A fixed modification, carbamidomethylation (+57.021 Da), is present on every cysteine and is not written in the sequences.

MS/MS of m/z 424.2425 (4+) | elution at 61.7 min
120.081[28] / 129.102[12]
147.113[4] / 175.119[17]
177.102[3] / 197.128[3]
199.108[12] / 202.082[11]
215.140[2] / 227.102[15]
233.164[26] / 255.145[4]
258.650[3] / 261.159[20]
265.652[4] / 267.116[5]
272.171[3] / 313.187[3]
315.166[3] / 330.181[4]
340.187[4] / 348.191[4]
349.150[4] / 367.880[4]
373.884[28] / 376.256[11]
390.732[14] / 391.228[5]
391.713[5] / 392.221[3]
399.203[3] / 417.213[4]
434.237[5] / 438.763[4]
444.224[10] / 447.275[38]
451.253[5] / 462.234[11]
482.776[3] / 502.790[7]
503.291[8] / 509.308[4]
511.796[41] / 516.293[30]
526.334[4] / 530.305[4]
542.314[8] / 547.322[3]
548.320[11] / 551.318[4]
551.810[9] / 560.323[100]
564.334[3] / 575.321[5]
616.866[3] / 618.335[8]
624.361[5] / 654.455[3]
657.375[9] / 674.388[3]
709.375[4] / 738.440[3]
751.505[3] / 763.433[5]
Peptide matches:
- LFSNIPEIAQLHRR: 99%
Elemental formula: C76H124N24O20
Theoretical neutral mass: 1692.9424 Da
Precursor mass error: -0.9 ppm
Matched intensity: 72%
Bond coverage: 8 of 13
Protein match: Pleckstrin homology domain-containing family G member 5 (PLEKHG5, O94827)
Protein's organism: Homo sapiens
Order taken from the database: L1-F2, A9-R13
Fragment ions: immonium F at 120.081 | y1 at 175.119 | int PE-CO at 199.108 | int SN at 202.082 | int PE at 227.102 | a2 at 233.164 | b2 at 261.159 | int IAQ at 313.187 | int SNI at 315.166 | b3-H2O at 330.181 | int IPE at 340.187 | b3 at 348.191 | int FSN at 349.150 | y9³⁺ at 373.884 | y6²⁺ at 390.732 | a4 at 434.237 | y7-NH3²⁺ at 438.763 | b4-H2O at 444.224 | y7²⁺ at 447.275 | y3-NH3 at 451.253 | b4 at 462.234 | y8-H2O²⁺ at 502.790 | y8-H2O²⁺+i at 503.291 | y8²⁺ at 511.796 | a5 at 547.322 | y9-H2O²⁺ at 551.318 | y9-NH3²⁺ at 551.810 | y9²⁺ at 560.323 | y4-NH3 at 564.334 | b5 at 575.321 | y10²⁺ at 616.866 | y6-NH3 at 763.433

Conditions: The sample was sourced from Homo sapiens. Cleavage enzyme: trypsin. Fragmentation: HCD.